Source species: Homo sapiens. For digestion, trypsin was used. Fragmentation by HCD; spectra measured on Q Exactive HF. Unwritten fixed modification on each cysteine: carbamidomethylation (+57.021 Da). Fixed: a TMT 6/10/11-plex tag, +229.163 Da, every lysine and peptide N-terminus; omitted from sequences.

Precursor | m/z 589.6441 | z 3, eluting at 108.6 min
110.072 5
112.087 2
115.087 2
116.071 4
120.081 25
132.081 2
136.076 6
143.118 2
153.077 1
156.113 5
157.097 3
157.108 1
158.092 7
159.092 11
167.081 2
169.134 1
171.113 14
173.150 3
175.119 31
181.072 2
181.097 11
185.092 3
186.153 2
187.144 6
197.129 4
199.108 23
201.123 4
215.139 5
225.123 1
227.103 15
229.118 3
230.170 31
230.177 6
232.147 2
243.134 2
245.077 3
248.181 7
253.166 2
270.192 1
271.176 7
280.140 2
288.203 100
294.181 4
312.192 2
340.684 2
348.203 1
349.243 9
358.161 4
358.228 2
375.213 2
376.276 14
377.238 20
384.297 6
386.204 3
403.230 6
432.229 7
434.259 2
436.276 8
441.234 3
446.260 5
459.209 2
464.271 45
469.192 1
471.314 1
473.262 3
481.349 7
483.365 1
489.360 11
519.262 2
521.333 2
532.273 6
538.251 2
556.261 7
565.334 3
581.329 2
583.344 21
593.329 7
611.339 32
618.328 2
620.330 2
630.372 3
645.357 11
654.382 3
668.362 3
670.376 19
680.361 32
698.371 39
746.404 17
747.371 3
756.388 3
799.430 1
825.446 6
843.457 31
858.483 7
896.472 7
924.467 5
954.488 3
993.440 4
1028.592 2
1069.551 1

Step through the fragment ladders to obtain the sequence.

Given a precursor m/z of 589.6441 and a charge of 3+, the neutral mass equals 1765.910 Da.

y ladder as read from the C-terminus, with water plus a proton (19.018) as the base:
y1 175.119: +156.101 = R
y2 288.203: +113.084 = L/I
y3 403.230: +115.027 = D
y4 532.273: +129.043 = E
y5 645.357: +113.084 = L/I
y6 746.404: +101.047 = T
y7 843.457: +97.053 = P
y9 1069.551: +226.094 = a gap (could be E + P, in either order)
Last y ion to whole peptide (MH+): 697.37 = a gap that this step does not resolve

Beginning at a proton (1.007), read the b ions from the N-terminus:
b1 377.238: +376.231 = F with the terminal +229.16
b2 464.271: +87.033 = S
b3 611.339: +147.068 = F
b4 698.371: +87.032 = S
b6 924.467: +226.096 = a gap (could be E + P, in either order)

Putting the steps together: FSFS{226.096}PTLEDLR. This is not a full sequence. L stands for leucine or isoleucine, which have the same mass.

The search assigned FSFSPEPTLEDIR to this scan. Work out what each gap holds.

226.096 = PE (calculated 226.095)
Its calculated mass is 1765.909 Da, and the precursor gives 1765.910.

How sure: confident
Ion assignments:
288.203: y2
464.271: b2
698.371: b4
680.361: b4-H2O
611.339: b3
230.170: intact tag
843.457: y7
175.119: y1
120.081: imm F
199.108: int. PT
583.344: a3
377.238: b1
670.376: a4
746.404: y6
227.103: int. PE
171.113: int. PT-CO
181.097: int. PT-H2O
645.357: y5
349.243: a1
436.276: a2
556.261: int. PTLED
271.176: y2-NH3
593.329: b3-H2O
158.092: y1-NH3
896.472: a6
187.144: int. TL-CO
825.446: y7-H2O
403.230: y3
532.273: y4
446.260: b2-H2O
924.467: b6
215.139: int. TL
201.123: int. DI-CO
358.161: int. LED
294.181: int. PTL-H2O
197.129: int. TL-H2O
229.118: int. DI
185.092: int. SP
441.234: int. EPTL
954.488: y8-H2O
245.077: int. ED
157.097: int. SP-CO
386.204: y3-NH3
459.209: int. TLED
243.134: int. LE
167.081: int. SP-H2O
112.087: imm R-NH3
312.192: int. PTL
157.108: y1-H2O
225.123: int. LE-H2O
270.192: y2-H2O
1069.551: y9